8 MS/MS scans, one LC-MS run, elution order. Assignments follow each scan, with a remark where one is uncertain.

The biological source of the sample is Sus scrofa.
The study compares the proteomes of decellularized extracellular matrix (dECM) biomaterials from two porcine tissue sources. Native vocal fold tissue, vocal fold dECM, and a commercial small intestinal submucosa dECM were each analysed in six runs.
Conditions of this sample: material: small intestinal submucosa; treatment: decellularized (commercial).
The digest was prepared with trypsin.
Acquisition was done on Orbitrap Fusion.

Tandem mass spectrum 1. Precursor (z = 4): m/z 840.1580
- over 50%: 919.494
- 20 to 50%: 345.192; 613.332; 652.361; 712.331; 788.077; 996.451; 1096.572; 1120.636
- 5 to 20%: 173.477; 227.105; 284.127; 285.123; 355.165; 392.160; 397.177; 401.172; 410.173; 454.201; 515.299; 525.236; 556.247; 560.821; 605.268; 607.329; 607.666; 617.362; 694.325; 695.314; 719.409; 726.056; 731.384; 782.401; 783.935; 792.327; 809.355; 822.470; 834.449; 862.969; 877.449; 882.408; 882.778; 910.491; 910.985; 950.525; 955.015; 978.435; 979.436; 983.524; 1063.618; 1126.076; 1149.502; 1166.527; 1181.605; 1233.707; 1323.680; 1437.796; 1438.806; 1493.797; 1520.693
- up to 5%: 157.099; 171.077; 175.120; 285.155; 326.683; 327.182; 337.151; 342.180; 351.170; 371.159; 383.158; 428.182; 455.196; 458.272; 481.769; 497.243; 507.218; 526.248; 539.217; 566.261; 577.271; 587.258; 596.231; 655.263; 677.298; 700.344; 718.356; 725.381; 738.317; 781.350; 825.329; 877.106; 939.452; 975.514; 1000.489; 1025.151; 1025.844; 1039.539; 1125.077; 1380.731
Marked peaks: {"175.120": "y1 +R", "345.192": "y3 +P[+15.9949]G", "458.272": "y4 +L", "515.299": "y5 +G", "652.361": "y6 +H", "326.683": "y6^2", "822.470": "y8 +GL", "950.525": "y9 +Q", "1063.618": "y10 +L", "1120.636": "y11 +G", "560.821": "y11^2", "1233.707": "y12 +I", "617.362": "y12^2", "1437.796": "y14 +GF", "719.409": "y14^2", "783.935": "y15^2 +E", "834.449": "y16^2 +T", "862.969": "y17^2 +G", "919.494": "y18^2 +P[+15.9949]", "613.332": "y18^3", "955.015": "y19^2 +A", "983.524": "y20^2 +G", "1096.572": "y22^2 +PE", "731.384": "y22^3", "1125.077": "y23^2 +G", "1181.605": "y24^2 +P[+15.9949]", "788.077": "y24^3", "1323.680": "y27^2 +P[+15.9949]GN", "882.778": "y27^3", "157.099": "b2 +GV", "285.155": "b3 +Q", "342.180": "b4 +G", "712.331": "b8", "882.408": "b10 +P[+15.9949]G", "996.451": "b11 +N", "1166.527": "b13 +P[+15.9949]G", "1520.693": "b17", "327.182": "y3-18", "910.491": "y18-18^2", "910.985": "y18-17^2", "1039.539": "y21-17^2", "566.261": "b7-17", "694.325": "b8-18", "695.314": "b8-17", "978.435": "b11-18", "979.436": "b11-17", "1149.502": "b13-17", "171.077": "int P[+15.9949]G", "227.105": "int PE", "284.127": "int GPE", "285.123": "int P[+15.9949]GN", "355.165": "int PEGA", "371.159": "int PSGE", "397.177": "int P[+15.9949]GPE", "401.172": "int P[+15.9949]GTE", "454.201": "int P[+15.9949]GPEG", "455.196": "int P[+15.9949]GNP[+15.9949]G", "525.236": "int P[+15.9949]GPEGA", "605.268": "int P[+15.9949]GTEGF", "1438.806": "y14 isotope"}
Interpretation: GVQGPSGEP[+15.9949]GNP[+15.9949]GPEGAP[+15.9949]GTEGFIGLQGLHGLP[+15.9949]GR
Confidence: 75%

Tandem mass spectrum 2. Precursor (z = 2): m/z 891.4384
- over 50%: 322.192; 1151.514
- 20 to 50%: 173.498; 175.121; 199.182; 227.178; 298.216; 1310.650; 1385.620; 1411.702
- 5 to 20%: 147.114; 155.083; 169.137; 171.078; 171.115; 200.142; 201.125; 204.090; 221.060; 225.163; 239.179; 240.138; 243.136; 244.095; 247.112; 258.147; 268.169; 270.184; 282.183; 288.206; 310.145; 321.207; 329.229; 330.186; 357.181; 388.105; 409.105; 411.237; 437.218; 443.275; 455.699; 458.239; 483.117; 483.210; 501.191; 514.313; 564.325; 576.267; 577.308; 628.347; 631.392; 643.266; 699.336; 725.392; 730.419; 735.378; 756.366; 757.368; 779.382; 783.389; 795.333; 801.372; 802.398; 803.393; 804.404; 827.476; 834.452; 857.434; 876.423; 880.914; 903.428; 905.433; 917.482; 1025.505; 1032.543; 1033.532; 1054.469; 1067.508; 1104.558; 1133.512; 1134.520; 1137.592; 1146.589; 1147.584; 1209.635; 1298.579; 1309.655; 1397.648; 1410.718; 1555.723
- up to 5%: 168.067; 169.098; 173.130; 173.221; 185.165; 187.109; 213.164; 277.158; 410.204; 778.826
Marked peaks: {"175.121": "y1 +R", "322.192": "y2 +F", "437.218": "y3 +N[+0.9840]", "795.333": "y6 +NED", "1054.469": "y9 +STA", "1151.514": "y10 +P", "576.267": "y10^2", "1298.579": "y11 +F", "1385.620": "y12 +S", "1555.723": "y14 +AV", "227.178": "b2 +II", "298.216": "b3 +A", "631.392": "b6 +VSF", "1133.512": "y10-18", "199.182": "a2", "240.138": "int AVS-18", "258.147": "int AVS", "357.181": "int PSTA", "1134.520": "y10-18 isotope"}
Interpretation: IIAVSFPSTANEDN[+0.9840]FR
Confidence: 99%
Formula: C79H120N20O27; Matched intensity: 38%; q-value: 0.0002

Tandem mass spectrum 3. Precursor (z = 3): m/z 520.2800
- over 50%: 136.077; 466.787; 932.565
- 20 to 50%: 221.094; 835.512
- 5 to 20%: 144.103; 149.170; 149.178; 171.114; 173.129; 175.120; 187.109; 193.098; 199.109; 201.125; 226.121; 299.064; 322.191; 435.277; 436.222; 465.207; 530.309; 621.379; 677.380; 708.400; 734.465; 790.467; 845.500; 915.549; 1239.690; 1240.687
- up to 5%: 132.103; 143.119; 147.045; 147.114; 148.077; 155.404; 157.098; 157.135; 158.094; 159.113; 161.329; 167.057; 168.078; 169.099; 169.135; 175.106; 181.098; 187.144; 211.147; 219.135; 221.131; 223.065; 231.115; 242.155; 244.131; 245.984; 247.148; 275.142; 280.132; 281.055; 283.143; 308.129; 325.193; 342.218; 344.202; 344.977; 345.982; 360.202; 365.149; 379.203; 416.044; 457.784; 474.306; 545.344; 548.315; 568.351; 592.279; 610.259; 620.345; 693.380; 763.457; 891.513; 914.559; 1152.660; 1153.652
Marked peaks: {"175.120": "y1 +R", "322.191": "y2 +F", "435.277": "y3 +I", "621.379": "y4 +K[+58.0055]", "734.465": "y5 +L", "835.512": "y6 +T", "932.565": "y7 +P", "466.787": "y7^2", "548.315": "y8^2 +Y", "1152.660": "y9 +G", "1239.690": "y10 +S", "620.345": "y10^2", "221.094": "b2 +YG", "158.094": "y1-17", "914.559": "y7-18", "915.549": "y7-17", "457.784": "y7-18^2", "193.098": "a2", "157.098": "int GV", "159.113": "int VS-28", "169.099": "int VS-18", "171.114": "int PT-28", "181.098": "int PT-18", "187.109": "int VS", "199.109": "int PT", "226.121": "int GVS-18", "244.131": "int GVS", "308.129": "int SGY", "136.077": "Y immonium", "1240.687": "y10 isotope"}
Interpretation: YGVSGYPTLK[+58.0055]IFR
Confidence: 75%

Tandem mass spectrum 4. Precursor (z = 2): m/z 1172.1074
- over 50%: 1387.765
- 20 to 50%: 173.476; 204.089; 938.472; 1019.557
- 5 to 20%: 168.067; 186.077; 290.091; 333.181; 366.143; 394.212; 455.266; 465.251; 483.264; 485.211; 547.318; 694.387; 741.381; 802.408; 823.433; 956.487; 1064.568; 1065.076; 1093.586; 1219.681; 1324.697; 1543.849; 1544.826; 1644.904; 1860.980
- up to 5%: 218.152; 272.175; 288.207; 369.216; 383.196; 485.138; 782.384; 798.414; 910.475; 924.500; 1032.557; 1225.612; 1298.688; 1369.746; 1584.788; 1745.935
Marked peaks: {"218.152": "y2 +AK", "333.181": "y3 +D", "547.318": "y5 +TI", "694.387": "y6 +F", "823.433": "y7 +E", "1019.557": "y9 +PV", "1219.681": "y11 +SL", "1387.765": "y13 +PA", "1543.849": "y15 +GV", "1644.904": "y16 +T", "1745.935": "y17 +T", "1860.980": "y18 +N[+0.9840]", "1064.568": "y21^2 +PGL", "483.264": "b6", "956.487": "b11", "1324.697": "b15", "1369.746": "y13-18", "465.251": "b6-18", "782.384": "b9-18", "938.472": "b11-18", "455.266": "a6", "369.216": "int PASL", "383.196": "int PGLN[+0.9840]", "1065.076": "y21^2 isotope"}
Interpretation: ASGPGLN[+0.9840]TTGVPASLPVEFTIDAK
Confidence: 98%
Formula: C104H167N25O36; Matched intensity: 62%; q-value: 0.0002

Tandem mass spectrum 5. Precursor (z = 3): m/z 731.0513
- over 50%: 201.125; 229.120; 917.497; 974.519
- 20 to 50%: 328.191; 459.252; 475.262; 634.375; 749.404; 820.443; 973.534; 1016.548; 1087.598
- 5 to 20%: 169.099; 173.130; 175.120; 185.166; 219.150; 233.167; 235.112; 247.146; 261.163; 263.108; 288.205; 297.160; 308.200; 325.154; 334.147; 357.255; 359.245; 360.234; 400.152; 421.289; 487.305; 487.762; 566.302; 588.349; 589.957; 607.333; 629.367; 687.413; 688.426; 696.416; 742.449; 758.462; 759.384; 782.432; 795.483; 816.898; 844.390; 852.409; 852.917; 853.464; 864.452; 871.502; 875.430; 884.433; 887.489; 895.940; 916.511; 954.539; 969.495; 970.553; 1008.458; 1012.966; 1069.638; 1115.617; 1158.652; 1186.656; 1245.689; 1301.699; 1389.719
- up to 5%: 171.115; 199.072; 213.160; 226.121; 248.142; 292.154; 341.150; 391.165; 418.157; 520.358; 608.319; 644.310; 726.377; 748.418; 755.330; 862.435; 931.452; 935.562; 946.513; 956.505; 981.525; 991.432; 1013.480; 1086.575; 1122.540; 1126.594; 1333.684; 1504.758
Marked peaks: {"175.120": "y1 +R", "288.205": "y2 +I", "359.245": "y3 +A", "487.305": "y4 +Q", "634.375": "y5 +F", "749.404": "y6 +N[+0.9840]", "820.443": "y7 +A", "917.497": "y8 +P", "459.252": "y8^2", "974.519": "y9 +G", "487.762": "y9^2", "1087.598": "y10 +L", "1158.652": "y11 +A", "1389.719": "y14 +GSS", "1504.758": "y15 +D", "229.120": "b2 +DI", "328.191": "b3 +V", "475.262": "b4 +F", "588.349": "b5 +L", "687.413": "b6 +V", "201.125": "a2", "169.099": "int PA", "171.115": "int LG", "185.166": "int IV-28", "213.160": "int IV", "219.150": "int VF-28", "226.121": "int GPA", "233.167": "int FL-28", "235.112": "int N[+0.9840]F-28", "247.146": "int VF", "261.163": "int FL", "263.108": "int N[+0.9840]F", "334.147": "int AN[+0.9840]F", "341.150": "int GPAN[+0.9840]", "360.234": "int IVF", "391.165": "int N[+0.9840]FQ"}
Interpretation: DIVFLVDGSSALGPAN[+0.9840]FQAIR
Confidence: 98%
Formula: C99H155N25O31; Matched intensity: 58%; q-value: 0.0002

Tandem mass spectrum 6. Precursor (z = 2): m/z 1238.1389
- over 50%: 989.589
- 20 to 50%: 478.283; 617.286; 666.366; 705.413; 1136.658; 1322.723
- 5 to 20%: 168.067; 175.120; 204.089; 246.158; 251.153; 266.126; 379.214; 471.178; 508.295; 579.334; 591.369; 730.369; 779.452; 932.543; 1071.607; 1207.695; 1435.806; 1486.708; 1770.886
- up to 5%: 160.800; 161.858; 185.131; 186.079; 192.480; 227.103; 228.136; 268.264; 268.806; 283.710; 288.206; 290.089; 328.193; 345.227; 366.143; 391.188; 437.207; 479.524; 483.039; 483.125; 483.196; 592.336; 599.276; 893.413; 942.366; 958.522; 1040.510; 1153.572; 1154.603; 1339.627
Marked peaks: {"175.120": "y1 +R", "246.158": "y2 +A", "345.227": "y3 +V", "508.295": "y4 +Y", "579.334": "y5 +A", "666.366": "y6 +S", "779.452": "y7 +L", "989.589": "y9 +PL", "1136.658": "y10 +F", "1207.695": "y11 +A", "1322.723": "y12 +D", "1435.806": "y13 +L", "1770.886": "y16 +PSC[+47.9847]", "251.153": "b2 +IH", "379.214": "b3 +Q", "478.283": "b4 +V", "591.369": "b5 +L", "705.413": "b6 +N", "1040.510": "b9 +PSC[+47.9847]", "1153.572": "b10 +L", "1339.627": "b12 +DA", "1486.708": "b13 +F", "228.136": "int QV", "266.126": "int HQ"}
Interpretation: IHQVLNPSC[+47.9847]LDAFPLLSAYVAR
Confidence: 85%
Formula: C111H175N29O33S; Matched intensity: 72%; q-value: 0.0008

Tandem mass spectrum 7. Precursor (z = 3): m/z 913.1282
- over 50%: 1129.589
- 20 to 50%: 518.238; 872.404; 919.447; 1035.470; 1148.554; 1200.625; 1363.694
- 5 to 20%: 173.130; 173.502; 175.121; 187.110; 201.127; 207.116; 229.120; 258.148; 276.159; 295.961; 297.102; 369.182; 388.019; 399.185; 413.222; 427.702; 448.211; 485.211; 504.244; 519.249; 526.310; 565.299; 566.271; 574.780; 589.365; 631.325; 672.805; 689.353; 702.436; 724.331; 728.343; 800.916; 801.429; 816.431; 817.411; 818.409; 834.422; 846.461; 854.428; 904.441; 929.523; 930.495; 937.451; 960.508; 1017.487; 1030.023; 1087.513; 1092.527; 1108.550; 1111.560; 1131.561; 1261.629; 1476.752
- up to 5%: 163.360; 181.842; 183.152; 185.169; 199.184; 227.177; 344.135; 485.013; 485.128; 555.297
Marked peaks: {"276.159": "y2 +EK", "448.211": "y4 +GD", "519.249": "y5 +A", "689.353": "y7 +GL", "818.409": "y8 +E", "919.447": "y9 +T", "1129.589": "y11 +PL", "565.299": "y11^2", "1200.625": "y12 +A", "1363.694": "y13 +Y", "728.343": "b7", "872.404": "b9 +SG", "1035.470": "b10 +Y", "1148.554": "b11 +L", "1261.629": "b12 +I", "258.148": "y2-18", "199.184": "int LI-28", "227.177": "int LI"}
Interpretation: W[+31.9898]NPVAGASGYLILYAPLTEGLAGDEK
Confidence: 80%

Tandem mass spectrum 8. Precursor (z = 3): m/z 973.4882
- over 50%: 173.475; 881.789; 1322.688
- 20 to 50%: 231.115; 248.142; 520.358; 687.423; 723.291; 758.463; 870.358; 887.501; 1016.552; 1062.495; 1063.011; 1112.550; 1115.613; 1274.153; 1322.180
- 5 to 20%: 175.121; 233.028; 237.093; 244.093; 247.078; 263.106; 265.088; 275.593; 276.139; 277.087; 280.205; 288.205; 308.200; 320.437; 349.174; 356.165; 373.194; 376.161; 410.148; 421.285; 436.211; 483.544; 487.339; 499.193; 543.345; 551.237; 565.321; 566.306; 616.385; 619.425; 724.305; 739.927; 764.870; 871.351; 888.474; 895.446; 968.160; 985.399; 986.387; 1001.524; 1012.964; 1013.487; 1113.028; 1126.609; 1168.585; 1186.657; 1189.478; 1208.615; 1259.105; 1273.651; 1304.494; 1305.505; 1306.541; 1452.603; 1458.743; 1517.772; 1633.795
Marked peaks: {"487.339": "y4", "616.385": "y5 +E", "687.423": "y6 +A", "758.463": "y7 +A", "887.501": "y8 +E", "1016.552": "y9 +E", "1115.613": "y10 +V", "1186.657": "y11 +A", "1517.772": "y14 +SED", "1012.964": "y19^2", "1062.495": "y20^2 +V", "1168.585": "y22^2 +LV", "1273.651": "y24^2 +PI", "1322.180": "y25^2 +P", "881.789": "y25^3", "276.139": "b2 +QF", "373.194": "b3 +P", "356.165": "b3-17", "565.321": "b5-18", "566.306": "b5-17", "248.142": "a2", "308.200": "int PPI", "421.285": "int PPIL", "520.358": "int PPILV", "619.425": "int PPILVV", "1274.153": "y24^2 isotope", "1322.688": "y25^2 isotope"}
Interpretation: QFPPILVVM[+31.9898]ASADSEDAVEEAAEALRK
Confidence: 85%
Formula: C126H204N32O45S; Matched intensity: 49%; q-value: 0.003